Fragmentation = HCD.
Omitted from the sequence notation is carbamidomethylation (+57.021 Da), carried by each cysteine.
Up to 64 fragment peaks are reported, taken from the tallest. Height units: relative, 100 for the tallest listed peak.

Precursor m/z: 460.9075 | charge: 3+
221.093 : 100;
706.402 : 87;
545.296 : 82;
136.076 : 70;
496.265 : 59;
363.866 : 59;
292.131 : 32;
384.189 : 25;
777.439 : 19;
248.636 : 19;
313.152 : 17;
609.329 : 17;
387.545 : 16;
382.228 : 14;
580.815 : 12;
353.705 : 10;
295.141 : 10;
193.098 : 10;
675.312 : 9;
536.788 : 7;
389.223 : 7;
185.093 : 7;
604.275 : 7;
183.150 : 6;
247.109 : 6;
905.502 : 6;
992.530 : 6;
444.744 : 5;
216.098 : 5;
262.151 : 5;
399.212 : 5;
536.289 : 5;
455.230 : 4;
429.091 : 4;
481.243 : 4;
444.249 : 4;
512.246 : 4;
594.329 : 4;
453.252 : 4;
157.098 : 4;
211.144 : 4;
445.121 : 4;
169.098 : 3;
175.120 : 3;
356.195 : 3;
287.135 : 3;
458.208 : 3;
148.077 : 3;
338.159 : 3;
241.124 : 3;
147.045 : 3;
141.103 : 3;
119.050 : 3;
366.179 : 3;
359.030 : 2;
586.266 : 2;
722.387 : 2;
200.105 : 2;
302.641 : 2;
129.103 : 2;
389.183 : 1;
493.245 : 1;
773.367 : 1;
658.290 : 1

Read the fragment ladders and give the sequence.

The uncharged mass of the precursor at m/z 460.9075 (3+) is 1379.701 Da.

y ladder, read from the C-terminal end, beginning with water plus a proton (19.018):
y1 175.120: +156.102 = R
y2 262.151: +87.031 = S
y3 399.212: +137.061 = H
y4 496.265: +97.053 = P
y6 706.402: +210.137 = a gap, perhaps L/I + P
y7 777.439: +71.037 = A
y8 905.502: +128.063 = Q
y9 992.530: +87.028 = S
The whole peptide (MH+) lies 388.18 above the last y ion, matching a gap that this step does not resolve

Stepping through the b ions from the N-terminus, beginning from a proton (1.007):
b2 221.093: +220.086 = a gap, perhaps G + Y
b3 292.131: +71.038 = A
b4 389.183: +97.052 = P
b6 604.275: +215.092 = a gap, perhaps N + T, or Q + S
b7 675.312: +71.037 = A

Putting the steps together: [gap 220.086]APSQA[gap 210.137]PHSR. This is not a full sequence.

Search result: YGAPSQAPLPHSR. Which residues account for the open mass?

Gap 220.086 -> YG (220.085)
Gap 210.137 -> PL (210.137)
Total: 1379.695 Da calculated, 1379.701 Da from the precursor.

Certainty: 99%
Ion assignments:
m/z 175.120: y1
m/z 262.151: y2
m/z 399.212: y3
m/z 496.265: y4
m/z 248.636: y4 2+
m/z 706.402: y6
m/z 353.705: y6 2+
m/z 777.439: y7
m/z 389.223: y7 2+
m/z 905.502: y8
m/z 453.252: y8 2+
m/z 992.530: y9
m/z 545.296: y10 2+
m/z 363.866: y10 3+
m/z 580.815: y11 2+
m/z 387.545: y11 3+
m/z 609.329: y12 2+
m/z 221.093: b2
m/z 292.131: b3
m/z 389.183: b4
m/z 604.275: b6
m/z 675.312: b7
m/z 444.249: y8-H2O 2+
m/z 444.744: y8-NH3 2+
m/z 536.289: y10-H2O 2+
m/z 458.208: b5-H2O
m/z 586.266: b6-H2O
m/z 658.290: b7-NH3
m/z 193.098: a2
m/z 455.230: precursor-NH3 3+
m/z 141.103: internal AP-CO
m/z 157.098: internal PS-CO
m/z 169.098: internal AP
m/z 183.150: internal PL-CO
m/z 185.093: internal PS
m/z 200.105: internal QA
m/z 211.144: internal PL
m/z 216.098: internal SQ
m/z 287.135: internal SQA
m/z 295.141: internal PSQ-H2O
m/z 313.152: internal PSQ
m/z 384.189: internal APSQ
m/z 481.243: internal PSQAP
m/z 594.329: internal PSQAPL
m/z 136.076: Imm-Y